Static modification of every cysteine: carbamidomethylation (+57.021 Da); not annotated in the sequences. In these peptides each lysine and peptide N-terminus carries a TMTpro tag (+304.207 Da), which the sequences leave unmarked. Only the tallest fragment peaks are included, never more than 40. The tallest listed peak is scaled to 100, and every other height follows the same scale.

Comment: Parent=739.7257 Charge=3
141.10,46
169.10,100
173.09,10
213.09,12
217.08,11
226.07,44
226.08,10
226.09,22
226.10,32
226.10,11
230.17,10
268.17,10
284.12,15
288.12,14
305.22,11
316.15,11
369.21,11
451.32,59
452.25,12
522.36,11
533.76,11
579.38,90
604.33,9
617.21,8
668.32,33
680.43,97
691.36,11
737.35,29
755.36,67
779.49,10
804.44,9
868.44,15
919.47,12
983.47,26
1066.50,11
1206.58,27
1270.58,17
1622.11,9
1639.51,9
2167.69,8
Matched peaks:
m/z 141.10: int PA-28
m/z 169.10: int PA
m/z 173.09: int TA
m/z 213.09: int DP
m/z 217.08: int SE
m/z 268.17: int PAV
m/z 284.12: int ADP
m/z 288.12: int DTA
m/z 305.22: tag ion
m/z 316.15: int SLD
m/z 369.21: int PAVT
m/z 451.32: y1
m/z 452.25: b1
m/z 522.36: y2
m/z 579.38: y3
m/z 604.33: b3-64
m/z 668.32: b3
m/z 680.43: y4
m/z 691.36: b4-64
m/z 737.35: b4-18
m/z 755.36: b4
m/z 779.49: y5
m/z 804.44: b5-64
m/z 868.44: b5
m/z 919.47: b6-64
m/z 983.47: b6
m/z 1066.50: b7-18
m/z 1206.58: b9-64
m/z 1270.58: b9
Leading candidate: M[+15.9949]SESLDTADPAVTGAK (99%)
PTMs: oxidation on M1 | Calculated mass: 2216.1492 Da | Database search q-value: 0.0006 | Taxon: Rattus norvegicus | Neutral mass: 2216.155 Da

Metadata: Taxonomy: Rattus norvegicus. The sample: material: whole brain. Protein digestion was performed with trypsin. Acquired on Orbitrap Fusion with HCD.